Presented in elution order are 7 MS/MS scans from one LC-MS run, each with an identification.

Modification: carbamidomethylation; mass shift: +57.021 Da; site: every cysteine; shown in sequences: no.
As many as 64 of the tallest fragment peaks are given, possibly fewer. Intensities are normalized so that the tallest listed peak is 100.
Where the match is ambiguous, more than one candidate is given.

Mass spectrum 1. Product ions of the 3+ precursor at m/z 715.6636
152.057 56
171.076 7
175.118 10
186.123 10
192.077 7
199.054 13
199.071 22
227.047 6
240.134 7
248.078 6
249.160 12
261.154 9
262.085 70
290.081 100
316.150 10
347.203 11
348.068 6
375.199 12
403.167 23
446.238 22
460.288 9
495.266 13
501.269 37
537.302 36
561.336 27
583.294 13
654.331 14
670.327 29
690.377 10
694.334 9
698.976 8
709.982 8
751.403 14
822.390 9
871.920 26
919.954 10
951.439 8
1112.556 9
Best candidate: CELTGKGPM[Oxidation]TGNNVSHANNK
P(correct): 0.90
Modifications: oxidation on M9; Calculated monoisotopic mass: 2143.9739 Da; Precursor mass error: -2.3 ppm; Intensity explained: 48%
Peak annotations: 186.123 [int GK]; 261.154 [y2]; 262.085 [a2]; 290.081 [b2]; 375.199 [y3]; 403.167 [b3]; 446.238 [y4]; 583.294 [y5]; 670.327 [y6]; 694.334 [precursor-CH4SO+++]; 709.982 [precursor-NH3+++]; 871.920 [y17++]; 919.954 [y18-NH3++]

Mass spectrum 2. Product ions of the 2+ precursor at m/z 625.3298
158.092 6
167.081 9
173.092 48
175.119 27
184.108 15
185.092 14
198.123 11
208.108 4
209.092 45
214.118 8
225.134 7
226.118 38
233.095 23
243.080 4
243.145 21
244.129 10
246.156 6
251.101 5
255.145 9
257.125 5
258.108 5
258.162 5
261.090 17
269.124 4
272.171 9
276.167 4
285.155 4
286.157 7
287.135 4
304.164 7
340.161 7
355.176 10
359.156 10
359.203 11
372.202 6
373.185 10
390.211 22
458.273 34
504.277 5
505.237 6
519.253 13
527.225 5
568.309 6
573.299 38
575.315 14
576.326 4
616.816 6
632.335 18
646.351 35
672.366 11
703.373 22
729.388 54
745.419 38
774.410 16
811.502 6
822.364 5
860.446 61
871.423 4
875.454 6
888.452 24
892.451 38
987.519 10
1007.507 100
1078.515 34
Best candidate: NKFDVAATVER
P(correct): 0.99
Modifications: none; Calculated monoisotopic mass: 1248.6463 Da; Precursor mass error: -1.0 ppm; Intensity explained: 39%
Peak annotations: 158.092 [y1-NH3]; 175.119 [y1]; 225.134 [b2-H2O]; 226.118 [b2-NH3]; 243.145 [b2]; 287.135 [y2-NH3]; 304.164 [y2]; 372.202 [b3-H2O]; 373.185 [b3-NH3]; 390.211 [b3]; 504.277 [y4]; 505.237 [b4]; 568.309 [y10++]; 575.315 [y5]; 616.816 [precursor-NH3++]; 646.351 [y6]; 745.419 [y7]; 860.446 [y8]; 1007.507 [y9]
Probable co-eluting peptide: TAADYGVDVSPR [z=2] - 173.092 [b2]; 244.129 [b3]; 272.171 [y2]; 359.156 [b4]; 359.203 [y3]; 458.273 [y4]; 573.299 [y5]; 672.366 [y6]; 729.388 [y7]; 892.451 [y8]; 1078.515 [y10]

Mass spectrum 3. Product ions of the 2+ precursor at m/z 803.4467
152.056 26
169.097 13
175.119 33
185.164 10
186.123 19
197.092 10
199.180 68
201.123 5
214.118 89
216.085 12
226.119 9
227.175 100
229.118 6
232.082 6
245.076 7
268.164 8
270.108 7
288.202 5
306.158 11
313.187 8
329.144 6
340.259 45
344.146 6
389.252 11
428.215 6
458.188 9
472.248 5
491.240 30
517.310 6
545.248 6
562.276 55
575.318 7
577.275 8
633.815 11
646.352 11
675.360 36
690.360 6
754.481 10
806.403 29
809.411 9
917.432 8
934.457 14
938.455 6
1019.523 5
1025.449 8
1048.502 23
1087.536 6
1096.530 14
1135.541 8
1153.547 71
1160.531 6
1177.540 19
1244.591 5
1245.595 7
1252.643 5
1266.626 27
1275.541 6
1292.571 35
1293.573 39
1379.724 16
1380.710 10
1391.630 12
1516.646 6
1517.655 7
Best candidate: LILIGGTEYAGENKK
P(correct): 0.99
Modifications: none; Calculated monoisotopic mass: 1604.8774 Da; Precursor mass error: +0.9 ppm; Intensity explained: 37%
Peak annotations: 199.180 [a2]; 227.175 [b2]; 340.259 [b3]; 389.252 [y3]; 575.318 [y5]; 577.275 [y11++]; 633.815 [y12++]; 646.352 [y6]; 690.360 [y13++]; 809.411 [y7]; 938.455 [y8]; 1096.530 [y10]; 1135.541 [y11-H2O]; 1153.547 [y11]; 1266.626 [y12]; 1379.724 [y13]
Probable co-eluting peptide: VNVDENQMIAGQMR [z=2] - 175.119 [y1]; 214.118 [b2]; 306.158 [y2]; 313.187 [b3]; 428.215 [b4]; 491.240 [y4]; 562.276 [y5]; 675.360 [y6]; 806.403 [y7]; 934.457 [y8]; 1048.502 [y9]; 1177.540 [y10]; 1292.571 [y11]; 1391.630 [y12]

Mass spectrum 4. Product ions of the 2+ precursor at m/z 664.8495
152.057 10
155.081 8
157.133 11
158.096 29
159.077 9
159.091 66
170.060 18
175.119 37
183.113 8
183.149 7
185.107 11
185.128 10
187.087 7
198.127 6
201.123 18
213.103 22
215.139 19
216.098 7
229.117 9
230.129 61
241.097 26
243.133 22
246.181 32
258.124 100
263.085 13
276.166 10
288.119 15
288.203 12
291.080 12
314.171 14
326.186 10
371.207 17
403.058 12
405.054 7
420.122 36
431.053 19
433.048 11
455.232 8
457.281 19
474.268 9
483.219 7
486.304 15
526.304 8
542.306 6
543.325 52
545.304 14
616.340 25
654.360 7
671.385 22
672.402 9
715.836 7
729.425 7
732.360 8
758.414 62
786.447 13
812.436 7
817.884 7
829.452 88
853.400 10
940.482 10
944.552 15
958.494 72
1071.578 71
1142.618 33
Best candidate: WALEASQGPITR
P(correct): 0.99
Modifications: none; Calculated monoisotopic mass: 1327.6884 Da; Precursor mass error: -3.0 ppm; Intensity explained: 62%
Peak annotations: 155.081 [int GP]; 157.133 [int AL-CO]; 159.077 [int AS]; 159.091 [imm W]; 175.119 [y1]; 185.128 [int AL]; 215.139 [int IT]; 216.098 [int SQ]; 230.129 [a2]; 243.133 [int LE]; 258.124 [b2]; 276.166 [y2]; 288.119 [int EAS]; 314.171 [int ALE]; 371.207 [b3]; 486.304 [y4]; 543.325 [y5]; 654.360 [y6-NH3]; 671.385 [y6]; 758.414 [y7]; 829.452 [y8]; 940.482 [y9-H2O]; 958.494 [y9]; 1071.578 [y10]; 1142.618 [y11]

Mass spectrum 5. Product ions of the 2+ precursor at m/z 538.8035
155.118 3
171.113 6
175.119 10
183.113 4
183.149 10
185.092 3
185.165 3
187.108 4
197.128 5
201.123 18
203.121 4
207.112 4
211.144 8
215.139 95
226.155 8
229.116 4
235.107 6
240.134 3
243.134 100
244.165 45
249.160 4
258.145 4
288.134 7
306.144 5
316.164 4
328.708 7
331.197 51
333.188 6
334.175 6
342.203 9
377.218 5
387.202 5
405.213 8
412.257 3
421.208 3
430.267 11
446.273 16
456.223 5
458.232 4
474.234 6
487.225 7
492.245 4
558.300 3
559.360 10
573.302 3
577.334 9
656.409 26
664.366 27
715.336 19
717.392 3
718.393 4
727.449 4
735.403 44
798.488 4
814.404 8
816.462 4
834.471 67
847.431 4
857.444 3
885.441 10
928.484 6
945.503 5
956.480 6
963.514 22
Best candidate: IEVASFVSPK
P(correct): 0.99
Modifications: none; Calculated monoisotopic mass: 1075.5914 Da; Precursor mass error: +1.0 ppm; Intensity explained: 70%
Peak annotations: 171.113 [int VA]; 185.092 [int SP]; 187.108 [int VS]; 207.112 [int SF-CO]; 215.139 [a2]; 226.155 [y2-H2O]; 235.107 [int SF]; 240.134 [int VAS-H2O]; 243.134 [b2]; 244.165 [y2]; 258.145 [int VAS]; 288.134 [int ASF-H2O]; 306.144 [int ASF]; 316.164 [int SFV-H2O]; 331.197 [y3]; 334.175 [int SFV]; 342.203 [b3]; 405.213 [int VASF]; 412.257 [y4-H2O]; 421.208 [int SFVS]; 430.267 [y4]; 577.334 [y5]; 664.366 [y6]; 717.392 [y7-H2O]; 735.403 [y7]; 816.462 [y8-H2O]; 834.471 [y8]; 945.503 [y9-H2O]; 963.514 [y9]
Probable co-eluting peptide: DISRQDVAAPLLSAR [z=3] - 175.119 [y1]; 229.116 [b2]; 333.188 [y3]; 446.273 [y4]; 656.409 [y6]; 715.336 [b6]; 727.449 [y7]; 798.488 [y8]; 814.404 [b7]; 885.441 [b8]; 956.480 [b9]

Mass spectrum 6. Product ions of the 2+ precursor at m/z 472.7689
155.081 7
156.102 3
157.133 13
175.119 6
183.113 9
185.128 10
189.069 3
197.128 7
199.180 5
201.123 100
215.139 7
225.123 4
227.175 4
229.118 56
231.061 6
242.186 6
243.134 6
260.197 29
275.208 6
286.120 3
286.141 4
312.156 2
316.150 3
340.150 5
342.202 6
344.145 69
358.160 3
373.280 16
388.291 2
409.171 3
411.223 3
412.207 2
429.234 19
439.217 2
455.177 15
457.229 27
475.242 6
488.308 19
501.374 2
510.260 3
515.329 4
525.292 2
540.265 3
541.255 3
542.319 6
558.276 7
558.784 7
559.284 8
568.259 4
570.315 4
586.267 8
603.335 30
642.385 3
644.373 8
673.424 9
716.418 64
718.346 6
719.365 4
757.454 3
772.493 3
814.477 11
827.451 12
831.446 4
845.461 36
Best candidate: VELDDLLK
P(correct): 0.99
Modifications: none; Calculated monoisotopic mass: 943.5226 Da; Precursor mass error: +0.7 ppm; Intensity explained: 71%
Peak annotations: 199.180 [int LL-CO]; 201.123 [a2]; 215.139 [int EL-CO]; 225.123 [int EL-H2O]; 227.175 [int LL]; 229.118 [b2]; 231.061 [int DD]; 242.186 [y2-H2O]; 243.134 [int EL]; 260.197 [y2]; 340.150 [int ELD-H2O]; 342.202 [b3]; 344.145 [int LDD]; 358.160 [int ELD]; 373.280 [y3]; 429.234 [a4]; 439.217 [b4-H2O]; 457.229 [b4]; 488.308 [y4]; 603.335 [y5]; 716.418 [y6]; 827.451 [y7-H2O]; 845.461 [y7]
Probable co-eluting peptide: MGIENLLR [z=2] - 175.119 [y1]; 189.069 [b2]; 515.329 [y4]; 644.373 [y5]; 757.454 [y6]; 814.477 [y7]

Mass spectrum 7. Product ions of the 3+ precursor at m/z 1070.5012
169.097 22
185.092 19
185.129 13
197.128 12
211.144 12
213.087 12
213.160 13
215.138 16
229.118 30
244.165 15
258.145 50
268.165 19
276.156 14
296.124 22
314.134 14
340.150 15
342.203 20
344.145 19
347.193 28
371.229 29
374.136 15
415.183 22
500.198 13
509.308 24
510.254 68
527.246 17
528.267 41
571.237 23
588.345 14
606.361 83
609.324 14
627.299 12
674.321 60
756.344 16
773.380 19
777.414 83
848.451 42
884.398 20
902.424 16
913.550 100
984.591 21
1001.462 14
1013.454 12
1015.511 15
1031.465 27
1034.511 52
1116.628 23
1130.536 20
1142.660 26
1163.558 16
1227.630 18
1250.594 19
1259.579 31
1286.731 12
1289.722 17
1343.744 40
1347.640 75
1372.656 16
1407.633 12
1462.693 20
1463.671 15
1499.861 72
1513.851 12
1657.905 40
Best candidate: ELDPATEQFVELVEFDPSEGEAPAVYAEK
P(correct): 0.99
Modifications: none; Calculated monoisotopic mass: 3208.4976 Da; Precursor mass error: -4.9 ppm; Intensity explained: 54%
Peak annotations: 169.097 [int PA]; 185.092 [int PS]; 213.087 [int DP]; 213.160 [int LV]; 215.138 [a2]; 229.118 [int LD]; 258.145 [y2-H2O]; 268.165 [int PAV]; 276.156 [y2]; 296.124 [int PSE-H2O]; 314.134 [int PSE]; 340.150 [b3-H2O]; 342.203 [int VEL]; 347.193 [y3]; 500.198 [int PSEGE]; 510.254 [y4]; 527.246 [int PATEQ]; 571.237 [int PSEGEA]; 609.324 [y5]; 627.299 [b6]; 674.321 [y13++]; 756.344 [b7]; 777.414 [y7]; 848.451 [y8]; 884.398 [b8]; 1013.454 [b9-H2O]; 1031.465 [b9]; 1034.511 [y10]; 1130.536 [b10]; 1163.558 [y11]; 1250.594 [y12]; 1259.579 [b11]; 1347.640 [y13]; 1372.656 [b12]
Probable co-eluting peptide: ALIDDLPLFSAAPPLPPPAPK [z=2] - 185.129 [b2]; 244.165 [y2]; 509.308 [y5]; 528.267 [b5]; 606.361 [y6]; 913.550 [y9]; 984.591 [y10]; 1142.660 [y12]; 1289.722 [y13]; 1499.861 [y15]

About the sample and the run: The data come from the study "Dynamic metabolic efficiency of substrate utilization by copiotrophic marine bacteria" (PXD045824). The study's record names Alteromonas macleodii and Ruegeria pomeroyi DSS-3. The sample: strain: DSS-3; material: cells; medium: glucose + acetate. The proteins had been digested by trypsin. The instrument was Orbitrap Fusion.